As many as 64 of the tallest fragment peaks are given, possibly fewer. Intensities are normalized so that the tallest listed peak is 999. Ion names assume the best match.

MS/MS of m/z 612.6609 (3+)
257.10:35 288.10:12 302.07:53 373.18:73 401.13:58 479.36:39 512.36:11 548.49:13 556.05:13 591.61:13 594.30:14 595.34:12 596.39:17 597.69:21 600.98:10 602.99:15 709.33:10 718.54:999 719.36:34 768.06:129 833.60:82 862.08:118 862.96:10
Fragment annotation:
- y13++, 718.54
- y14++, 768.06
- y16++, 862.08
- y15++, 833.60
- a4, 373.18
- b4, 401.13
- b3, 302.07
- y13+++, 479.36
Best hit: IGMVPQDDVVHGQLTVK, highly likely
PTMs: none
Monoisotopic mass: 1834.9611 Da
Mass error: -0.1 ppm
Explained intensity: 86%
Cleavages seen: 4 of 16
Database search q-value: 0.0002
Taxon: Mycobacterium tuberculosis
Measured neutral mass: 1834.961 Da
Order not shown by the fragments: P5-K17

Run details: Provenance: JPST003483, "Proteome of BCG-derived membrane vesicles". In terms of species, the sample is from Mycobacterium tuberculosis variant bovis BCG. Experimental condition: strain: BCG; material: membrane vesicles; extract: SDS-PAGE in-gel tryptic digest. The protease used was trypsin. Instrument = LTQ Orbitrap Velos Pro. MS2 resolution: low (0.5 m/z tolerance).